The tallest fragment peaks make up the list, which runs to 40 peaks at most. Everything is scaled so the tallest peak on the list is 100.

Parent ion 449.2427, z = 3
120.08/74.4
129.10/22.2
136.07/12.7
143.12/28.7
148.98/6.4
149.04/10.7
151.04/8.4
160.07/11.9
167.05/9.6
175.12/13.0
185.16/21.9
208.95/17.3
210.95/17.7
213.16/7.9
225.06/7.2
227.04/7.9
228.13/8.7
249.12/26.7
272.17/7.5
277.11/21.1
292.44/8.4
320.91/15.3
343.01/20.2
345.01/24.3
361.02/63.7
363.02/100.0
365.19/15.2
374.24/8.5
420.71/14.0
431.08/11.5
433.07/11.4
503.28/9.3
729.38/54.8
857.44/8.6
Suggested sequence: FEIVQPEEAKR (prob. 0.90)
Mods: none
Precursor error: +1.9 ppm
Matched intensity: 35%
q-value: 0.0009
Precursor neutral mass: 1344.706 Da
Residues whose order the peaks leave open: F1-E2, I3-V4, P6-E7, A9-K10
Assigned peaks:
120.08: Imm-F
729.38: y6
249.12: a2
277.11: b2
365.19: y6++
420.71: y7-NH3++
175.12: y1
503.28: y4
857.44: y7
374.24: y3

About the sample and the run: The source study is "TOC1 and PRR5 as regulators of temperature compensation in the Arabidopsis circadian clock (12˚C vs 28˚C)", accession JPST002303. The sample originates from Arabidopsis thaliana. The study asks how the Arabidopsis circadian clock keeps a period near 24 h across ambient temperatures, focusing on the clock proteins TOC1 and PRR5 and their temperature-dependent degradation by the E3 ligase LKP2. These proteomics runs compare plants at 12 °C and 28 °C. Digestion of the proteins employed trypsin. Recorded with HCD fragmentation (instrument: Orbitrap Exploris 480).